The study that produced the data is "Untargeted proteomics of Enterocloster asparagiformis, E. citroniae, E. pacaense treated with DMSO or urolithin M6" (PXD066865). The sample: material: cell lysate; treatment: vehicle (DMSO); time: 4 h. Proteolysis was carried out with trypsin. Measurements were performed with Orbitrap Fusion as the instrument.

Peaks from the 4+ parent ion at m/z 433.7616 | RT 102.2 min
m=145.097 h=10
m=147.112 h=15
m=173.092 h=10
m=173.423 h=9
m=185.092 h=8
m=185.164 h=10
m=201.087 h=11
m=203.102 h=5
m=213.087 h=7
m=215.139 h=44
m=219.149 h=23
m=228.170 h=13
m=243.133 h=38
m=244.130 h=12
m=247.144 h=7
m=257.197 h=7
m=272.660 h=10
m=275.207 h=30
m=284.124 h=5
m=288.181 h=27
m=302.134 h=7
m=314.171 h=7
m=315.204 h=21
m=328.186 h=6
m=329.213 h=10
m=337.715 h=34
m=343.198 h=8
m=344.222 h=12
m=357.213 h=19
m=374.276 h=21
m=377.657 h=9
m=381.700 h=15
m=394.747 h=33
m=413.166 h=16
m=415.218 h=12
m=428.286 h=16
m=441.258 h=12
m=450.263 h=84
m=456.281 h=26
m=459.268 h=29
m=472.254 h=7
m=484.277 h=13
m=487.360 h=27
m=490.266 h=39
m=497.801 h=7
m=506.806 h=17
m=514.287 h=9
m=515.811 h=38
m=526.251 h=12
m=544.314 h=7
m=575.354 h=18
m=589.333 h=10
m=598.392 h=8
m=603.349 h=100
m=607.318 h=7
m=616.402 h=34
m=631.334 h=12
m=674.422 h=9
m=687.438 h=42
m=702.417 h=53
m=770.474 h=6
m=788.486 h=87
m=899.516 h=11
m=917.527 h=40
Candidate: FVKDIVIETAELVKK - very strong
PTMs: none
Monoisotopic mass: 1731.0182 Da
Precursor mass error: -0.5 ppm
Bonds covered: 12 of 14
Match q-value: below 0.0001
From protein: Pyruvate, phosphate dikinase (ppdK, A0A3E2VQK9)
Order taken from the database: F1-V2, K3-D4
Peak assignments: 147.112 y1 +K, 275.207 y2 +K, 374.276 y3 +V, 487.360 y4 +L, 616.402 y5 +E, 687.438 y6 +A, 344.222 y6(2+), 788.486 y7 +T, 394.747 y7(2+), 917.527 y8 +E, 459.268 y8(2+), 515.811 y9(2+) +I, 247.144 b2 +FV, 490.266 b4 +KD, 603.349 b5 +I, 702.417 b6 +V, 257.197 y2-18, 598.392 y5-18, 770.474 y7-18, 899.516 y8-18, 450.263 y8-18(2+), 506.806 y9-18(2+), 472.254 b4-18, 343.198 b6-17(2+), 219.149 a2, 575.354 a5, 674.422 a6, 145.097 internal TA-28, 173.092 internal TA, 201.087 internal AE, 215.139 internal IE-28, 228.170 internal VK, 243.133 internal IE, 244.130 internal KD, 284.124 internal ETA-18, 302.134 internal ETA, 314.171 internal AEL, 328.186 internal DIV, 357.213 internal KDI, 415.218 internal IETA, 456.281 internal VKDI